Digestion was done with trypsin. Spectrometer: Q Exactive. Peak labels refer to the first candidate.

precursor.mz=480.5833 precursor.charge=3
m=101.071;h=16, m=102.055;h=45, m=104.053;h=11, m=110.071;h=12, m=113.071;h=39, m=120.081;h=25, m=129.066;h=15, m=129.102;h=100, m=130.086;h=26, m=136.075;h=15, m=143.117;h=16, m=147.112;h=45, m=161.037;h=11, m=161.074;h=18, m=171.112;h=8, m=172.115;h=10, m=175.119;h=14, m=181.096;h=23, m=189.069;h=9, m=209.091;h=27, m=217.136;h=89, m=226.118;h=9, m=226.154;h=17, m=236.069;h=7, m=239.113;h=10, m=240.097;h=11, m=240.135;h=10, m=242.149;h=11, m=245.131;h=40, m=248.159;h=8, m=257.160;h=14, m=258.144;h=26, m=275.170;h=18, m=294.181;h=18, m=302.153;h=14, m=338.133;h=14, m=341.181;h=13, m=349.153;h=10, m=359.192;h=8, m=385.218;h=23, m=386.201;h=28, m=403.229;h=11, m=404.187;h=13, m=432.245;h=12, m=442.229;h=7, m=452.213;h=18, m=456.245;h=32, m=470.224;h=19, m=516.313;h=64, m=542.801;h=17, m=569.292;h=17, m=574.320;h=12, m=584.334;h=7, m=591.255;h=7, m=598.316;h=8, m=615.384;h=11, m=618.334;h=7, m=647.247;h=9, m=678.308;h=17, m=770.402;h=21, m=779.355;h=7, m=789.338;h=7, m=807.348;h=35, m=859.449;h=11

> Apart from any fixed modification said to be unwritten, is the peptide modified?
None to report.

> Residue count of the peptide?
Number of residues: 12.

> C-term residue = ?
Lysine, K.

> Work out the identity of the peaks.
ion	m/z
y1 +K	147.11
y2 +Q	275.17
y3 +Q	403.23
y4 +L	516.31
y5 +V	615.38
y7 +DE	859.45
y9++ +PK	542.80
y1-H2O	129.10
y1-NH3	130.09
y2-H2O	257.16
y2-NH3	258.14
y3-H2O	385.22
y3-NH3	386.20
y10-H2O++	598.32
b2-H2O	209.09
b3-H2O	338.13
b6-H2O	678.31
b7-H2O	807.35
a1	102.06
internal-PKD	341.18
internal-EPKD	470.22
internal-PKDEV	569.29
Imm-Q	101.07

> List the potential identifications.
EPEPKDEVLQQK
Estimated confidence: 99%
Close rivals: n/a

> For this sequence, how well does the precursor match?
The theoretical m/z is 480.5841, which gives an error of -1.6 ppm.

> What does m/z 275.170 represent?
The peak at m/z 275.170 comes from y2, that is, the last 2 residues (QK), charge 1+.

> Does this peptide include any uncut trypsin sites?
1 (after K5).

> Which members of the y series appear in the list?
y1, y2, y3, y4, y5, y7 and y9.